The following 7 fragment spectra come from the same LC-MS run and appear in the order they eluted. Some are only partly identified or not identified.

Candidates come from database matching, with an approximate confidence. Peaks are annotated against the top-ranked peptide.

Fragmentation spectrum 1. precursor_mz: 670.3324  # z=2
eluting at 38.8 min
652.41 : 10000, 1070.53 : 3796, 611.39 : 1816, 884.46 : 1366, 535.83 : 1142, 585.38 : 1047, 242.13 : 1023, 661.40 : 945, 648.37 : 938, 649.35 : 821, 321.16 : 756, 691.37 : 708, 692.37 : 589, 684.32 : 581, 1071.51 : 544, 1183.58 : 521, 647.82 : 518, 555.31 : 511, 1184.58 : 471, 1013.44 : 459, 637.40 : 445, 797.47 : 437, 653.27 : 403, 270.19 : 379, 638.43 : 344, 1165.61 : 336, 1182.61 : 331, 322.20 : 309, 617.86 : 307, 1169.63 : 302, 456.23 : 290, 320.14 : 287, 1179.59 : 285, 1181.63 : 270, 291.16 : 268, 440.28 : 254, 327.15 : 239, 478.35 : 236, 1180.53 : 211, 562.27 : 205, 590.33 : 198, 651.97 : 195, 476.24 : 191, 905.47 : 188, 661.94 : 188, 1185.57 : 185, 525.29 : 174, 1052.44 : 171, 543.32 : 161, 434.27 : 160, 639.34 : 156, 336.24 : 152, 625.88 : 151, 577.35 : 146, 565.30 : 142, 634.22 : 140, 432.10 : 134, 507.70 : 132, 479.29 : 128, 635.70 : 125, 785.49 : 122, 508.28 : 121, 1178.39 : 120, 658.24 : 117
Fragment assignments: -
Candidate peptides: no reliable match

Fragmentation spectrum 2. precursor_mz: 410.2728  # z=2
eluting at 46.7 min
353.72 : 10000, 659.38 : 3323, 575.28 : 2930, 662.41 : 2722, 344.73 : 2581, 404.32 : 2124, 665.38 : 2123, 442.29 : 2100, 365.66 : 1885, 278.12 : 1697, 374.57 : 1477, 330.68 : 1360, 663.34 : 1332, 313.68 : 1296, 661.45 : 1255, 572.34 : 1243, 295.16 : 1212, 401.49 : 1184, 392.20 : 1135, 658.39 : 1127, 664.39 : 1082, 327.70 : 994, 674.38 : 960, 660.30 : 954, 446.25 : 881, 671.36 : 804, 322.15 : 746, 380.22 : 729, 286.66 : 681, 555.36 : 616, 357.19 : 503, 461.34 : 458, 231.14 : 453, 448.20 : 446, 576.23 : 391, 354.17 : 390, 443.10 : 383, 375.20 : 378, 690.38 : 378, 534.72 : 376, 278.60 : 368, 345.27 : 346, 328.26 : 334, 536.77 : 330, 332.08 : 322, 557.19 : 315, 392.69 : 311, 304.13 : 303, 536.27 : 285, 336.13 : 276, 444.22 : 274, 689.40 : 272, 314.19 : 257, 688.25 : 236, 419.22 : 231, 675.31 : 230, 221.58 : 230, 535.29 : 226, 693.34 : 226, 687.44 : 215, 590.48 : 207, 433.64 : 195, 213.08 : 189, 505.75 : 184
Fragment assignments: -
Candidate peptides: unassigned

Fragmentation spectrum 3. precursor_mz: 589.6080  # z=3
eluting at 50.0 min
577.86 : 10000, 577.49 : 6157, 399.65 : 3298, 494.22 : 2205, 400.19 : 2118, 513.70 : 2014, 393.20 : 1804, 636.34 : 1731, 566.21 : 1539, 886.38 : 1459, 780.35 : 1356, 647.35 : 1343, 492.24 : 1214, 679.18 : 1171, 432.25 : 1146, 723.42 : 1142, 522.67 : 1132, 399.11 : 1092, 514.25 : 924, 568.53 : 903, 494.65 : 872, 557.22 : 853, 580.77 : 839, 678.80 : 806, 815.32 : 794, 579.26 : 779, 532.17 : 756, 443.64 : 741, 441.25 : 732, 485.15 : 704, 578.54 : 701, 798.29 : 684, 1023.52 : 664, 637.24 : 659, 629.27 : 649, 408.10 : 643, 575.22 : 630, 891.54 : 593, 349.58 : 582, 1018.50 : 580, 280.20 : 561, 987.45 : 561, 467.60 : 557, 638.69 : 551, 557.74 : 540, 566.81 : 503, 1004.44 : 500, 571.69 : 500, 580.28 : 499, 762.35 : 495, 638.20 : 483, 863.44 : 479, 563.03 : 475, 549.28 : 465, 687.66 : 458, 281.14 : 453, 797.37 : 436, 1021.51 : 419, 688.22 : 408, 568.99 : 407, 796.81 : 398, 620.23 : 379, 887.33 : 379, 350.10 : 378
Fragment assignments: -
Candidate peptides: unidentified

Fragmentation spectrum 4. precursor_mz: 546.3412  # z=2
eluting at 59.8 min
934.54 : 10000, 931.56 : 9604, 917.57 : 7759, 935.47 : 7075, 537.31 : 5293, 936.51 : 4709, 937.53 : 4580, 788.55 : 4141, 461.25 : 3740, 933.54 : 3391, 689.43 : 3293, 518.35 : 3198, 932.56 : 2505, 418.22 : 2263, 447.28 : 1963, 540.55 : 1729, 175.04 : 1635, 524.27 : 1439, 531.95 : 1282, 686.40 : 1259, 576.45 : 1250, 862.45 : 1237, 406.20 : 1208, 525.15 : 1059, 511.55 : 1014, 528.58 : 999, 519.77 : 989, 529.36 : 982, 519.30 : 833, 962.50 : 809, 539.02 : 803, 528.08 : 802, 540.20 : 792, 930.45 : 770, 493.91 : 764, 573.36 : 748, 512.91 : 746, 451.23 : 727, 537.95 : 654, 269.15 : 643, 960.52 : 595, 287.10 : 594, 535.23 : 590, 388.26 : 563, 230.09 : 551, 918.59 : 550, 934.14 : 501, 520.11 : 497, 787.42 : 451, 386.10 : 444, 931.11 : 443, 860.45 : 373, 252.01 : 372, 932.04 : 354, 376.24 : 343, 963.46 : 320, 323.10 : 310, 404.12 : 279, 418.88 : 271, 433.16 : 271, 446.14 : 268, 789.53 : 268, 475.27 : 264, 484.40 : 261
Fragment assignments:
y1 +R 175.04
y5 573.36
y6 +L 686.40
b1 +[TMTpro]-T 406.20
b2 +L 519.30
b3 +G 576.45
b4 +L 689.43
b5 +V 788.55
b6 +E 917.57
y3-NH3 386.10
prec-H2O++ 537.31
b5 13C 789.53
b6 13C 918.59
Candidate peptides:
- [TMTpro]-TLGLVER | fair

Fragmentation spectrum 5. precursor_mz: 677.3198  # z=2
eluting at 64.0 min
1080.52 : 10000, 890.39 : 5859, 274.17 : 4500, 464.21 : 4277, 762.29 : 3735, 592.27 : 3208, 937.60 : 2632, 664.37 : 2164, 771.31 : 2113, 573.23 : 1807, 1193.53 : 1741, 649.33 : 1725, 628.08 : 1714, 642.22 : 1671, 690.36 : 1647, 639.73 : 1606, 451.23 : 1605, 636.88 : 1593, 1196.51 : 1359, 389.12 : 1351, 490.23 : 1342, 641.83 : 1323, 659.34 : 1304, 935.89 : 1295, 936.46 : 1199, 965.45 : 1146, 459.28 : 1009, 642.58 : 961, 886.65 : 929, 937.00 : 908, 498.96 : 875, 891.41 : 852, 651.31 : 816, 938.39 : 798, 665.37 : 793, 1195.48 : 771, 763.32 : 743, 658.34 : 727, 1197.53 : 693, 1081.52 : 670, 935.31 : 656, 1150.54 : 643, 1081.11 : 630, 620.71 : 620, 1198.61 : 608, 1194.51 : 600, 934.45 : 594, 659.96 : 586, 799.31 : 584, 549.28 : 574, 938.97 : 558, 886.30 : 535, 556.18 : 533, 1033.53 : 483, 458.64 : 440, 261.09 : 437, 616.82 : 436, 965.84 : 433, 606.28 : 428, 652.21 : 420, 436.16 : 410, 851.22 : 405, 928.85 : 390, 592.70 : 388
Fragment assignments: -
Candidate peptides: unknown

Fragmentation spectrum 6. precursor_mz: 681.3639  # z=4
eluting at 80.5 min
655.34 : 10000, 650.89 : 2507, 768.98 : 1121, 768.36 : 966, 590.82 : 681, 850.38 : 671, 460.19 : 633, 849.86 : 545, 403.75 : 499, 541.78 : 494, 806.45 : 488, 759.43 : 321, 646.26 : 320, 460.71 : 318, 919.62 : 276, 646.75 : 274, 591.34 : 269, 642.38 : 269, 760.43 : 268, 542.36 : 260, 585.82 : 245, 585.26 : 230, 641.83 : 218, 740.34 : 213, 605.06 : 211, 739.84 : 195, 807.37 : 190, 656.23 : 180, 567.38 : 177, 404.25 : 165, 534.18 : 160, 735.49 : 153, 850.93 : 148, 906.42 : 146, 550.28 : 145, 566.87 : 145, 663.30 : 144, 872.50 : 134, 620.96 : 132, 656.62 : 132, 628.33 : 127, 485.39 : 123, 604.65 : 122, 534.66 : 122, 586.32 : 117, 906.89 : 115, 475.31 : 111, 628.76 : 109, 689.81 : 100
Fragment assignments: -
Candidate peptides: no peptide assigned

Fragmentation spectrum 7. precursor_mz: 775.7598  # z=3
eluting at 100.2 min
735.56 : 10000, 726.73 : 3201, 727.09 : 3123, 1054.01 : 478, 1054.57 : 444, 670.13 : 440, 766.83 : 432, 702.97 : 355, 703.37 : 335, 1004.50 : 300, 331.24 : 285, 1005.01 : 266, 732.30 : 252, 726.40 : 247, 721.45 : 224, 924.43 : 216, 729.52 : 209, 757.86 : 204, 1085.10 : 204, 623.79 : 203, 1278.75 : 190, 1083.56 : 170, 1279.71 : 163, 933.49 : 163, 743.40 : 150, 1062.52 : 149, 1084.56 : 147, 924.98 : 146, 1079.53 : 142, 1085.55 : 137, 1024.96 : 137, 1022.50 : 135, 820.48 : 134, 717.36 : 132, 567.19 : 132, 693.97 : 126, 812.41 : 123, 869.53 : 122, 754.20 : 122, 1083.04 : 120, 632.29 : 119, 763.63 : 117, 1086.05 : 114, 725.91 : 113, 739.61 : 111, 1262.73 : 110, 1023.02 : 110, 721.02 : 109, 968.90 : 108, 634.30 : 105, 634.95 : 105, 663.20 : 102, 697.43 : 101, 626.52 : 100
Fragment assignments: -
Candidate peptides: no reliable match

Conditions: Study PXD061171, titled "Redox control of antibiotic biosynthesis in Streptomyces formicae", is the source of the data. The material is from Streptomyces formicae. Peptides were produced with trypsin as the protease. Run on Orbitrap Eclipse, fragmented with CID. Low-resolution MS/MS; allow 0.5 m/z on fragment masses.